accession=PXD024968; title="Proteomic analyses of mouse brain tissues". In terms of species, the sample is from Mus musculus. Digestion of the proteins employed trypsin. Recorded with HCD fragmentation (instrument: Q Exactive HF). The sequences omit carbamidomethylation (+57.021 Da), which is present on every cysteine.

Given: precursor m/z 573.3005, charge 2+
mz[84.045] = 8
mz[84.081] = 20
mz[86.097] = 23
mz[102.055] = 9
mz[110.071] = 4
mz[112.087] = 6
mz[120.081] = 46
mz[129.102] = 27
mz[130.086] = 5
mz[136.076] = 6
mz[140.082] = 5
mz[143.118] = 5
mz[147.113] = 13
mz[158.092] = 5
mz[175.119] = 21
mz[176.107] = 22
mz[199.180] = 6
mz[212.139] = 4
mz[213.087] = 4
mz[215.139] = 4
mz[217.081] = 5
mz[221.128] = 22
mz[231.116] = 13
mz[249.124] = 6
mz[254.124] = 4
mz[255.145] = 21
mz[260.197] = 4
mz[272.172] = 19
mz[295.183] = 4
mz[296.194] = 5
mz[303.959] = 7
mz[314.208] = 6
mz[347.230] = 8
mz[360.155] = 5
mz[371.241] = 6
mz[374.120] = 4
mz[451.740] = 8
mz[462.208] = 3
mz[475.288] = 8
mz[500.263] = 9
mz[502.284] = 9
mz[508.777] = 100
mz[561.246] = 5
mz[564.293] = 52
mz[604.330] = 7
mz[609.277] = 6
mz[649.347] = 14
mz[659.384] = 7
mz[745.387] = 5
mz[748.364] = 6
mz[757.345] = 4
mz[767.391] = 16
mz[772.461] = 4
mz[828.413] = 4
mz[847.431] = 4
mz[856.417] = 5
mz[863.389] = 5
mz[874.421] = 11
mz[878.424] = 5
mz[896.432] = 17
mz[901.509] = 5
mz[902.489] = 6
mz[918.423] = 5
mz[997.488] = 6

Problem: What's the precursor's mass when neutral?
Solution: The value is 1144.586 Da, the product of (m/z − 1.00728) and 2.

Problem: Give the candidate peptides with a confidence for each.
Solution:
* EPNRFMVPR: 99%

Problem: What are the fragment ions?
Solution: 84.045 (Imm-E-H2O), 102.055 (a1), 112.087 (Imm-R-NH3), 120.081 (Imm-F), 158.092 (y1-NH3), 175.119 (y1), 231.116 (int. MV), 249.124 (b4^2), 255.145 (y2-NH3), 272.172 (y2), 371.241 (y3), 451.740 (y7-NH3^2), 500.263 (y8-NH3^2), 502.284 (y4), 508.777 (y8^2), 564.293 (precursor-H2O^2), 649.347 (y5), 745.387 (int. PNRFMV), 757.345 (b6-H2O), 856.417 (b7-H2O), 874.421 (b7)

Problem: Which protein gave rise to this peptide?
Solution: Glycogen phosphorylase, muscle form (Pygm, Q9WUB3), residues 594 to 602.

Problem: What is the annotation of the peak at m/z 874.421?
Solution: The ion b7 accounts for m/z 874.421: the first 7 residues (EPNRFMV), charge 1+.

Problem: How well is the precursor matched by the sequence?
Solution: The m/z should be 573.2979 in theory, so the error is +4.6 ppm.